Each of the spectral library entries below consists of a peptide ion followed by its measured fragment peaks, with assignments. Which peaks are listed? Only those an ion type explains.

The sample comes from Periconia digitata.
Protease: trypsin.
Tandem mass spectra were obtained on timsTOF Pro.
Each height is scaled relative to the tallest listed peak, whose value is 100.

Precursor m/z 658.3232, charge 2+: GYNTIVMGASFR
    Mz:418.167, y:10.2, ann:b4-18
    Mz:419.157, y:1.7, ann:b4-17
    Mz:436.181, y:6.6, ann:b4
    Mz:482.253, y:1.7, ann:y9-18^2
    Mz:531.250, y:11.7, ann:b5-18
    Mz:532.236, y:2.6, ann:b5-17
    Mz:537.274, y:27.2, ann:y5
    Mz:539.276, y:7.6, ann:y10-18^2
    Mz:549.257, y:5.6, ann:b5
    Mz:668.315, y:45.4, ann:y6
    Mz:750.359, y:2.2, ann:y7-17
    Mz:767.382, y:100.0, ann:y7
    Mz:880.466, y:34.3, ann:y8
    Mz:981.516, y:9.9, ann:y9
    Mz:1095.562, y:4.6, ann:y10
How sure: 0.99

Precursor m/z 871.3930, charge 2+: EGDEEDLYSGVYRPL
    Mz:385.254, y:3.3, ann:y3
    Mz:548.318, y:8.1, ann:y4
    Mz:560.183, y:4.1, ann:b5
    Mz:657.193, y:6.0, ann:b6-18
    Mz:675.206, y:6.8, ann:b6
    Mz:704.402, y:10.2, ann:y6
    Mz:748.314, y:1.1, ann:b13-18^2
    Mz:770.280, y:8.5, ann:b7-18
    Mz:788.289, y:16.6, ann:b7
    Mz:791.435, y:32.6, ann:y7
    Mz:933.349, y:2.1, ann:b8-18
    Mz:951.354, y:7.0, ann:b8
    Mz:954.500, y:18.7, ann:y8
    Mz:1020.377, y:3.9, ann:b9-18
    Mz:1067.592, y:2.1, ann:y9
    Mz:1182.607, y:6.3, ann:y10
    Mz:1194.478, y:7.3, ann:b11
    Mz:1495.629, y:1.9, ann:b13-18
    Mz:1513.626, y:16.4, ann:b13
    Mz:1741.773, y:100.0, ann:parent
How sure: 0.99

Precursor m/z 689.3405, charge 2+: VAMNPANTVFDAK
    Mz:480.238, y:6.4, ann:y4
    Mz:680.370, y:18.6, ann:y6
    Mz:865.444, y:17.6, ann:y8
    Mz:962.491, y:100.0, ann:y9
    Mz:1059.508, y:3.0, ann:y10-17
    Mz:1076.534, y:4.9, ann:y10
    Mz:1190.574, y:3.8, ann:y11-17
    Mz:1207.566, y:14.4, ann:y11
    Mz:1278.595, y:6.2, ann:y12
How sure: 0.99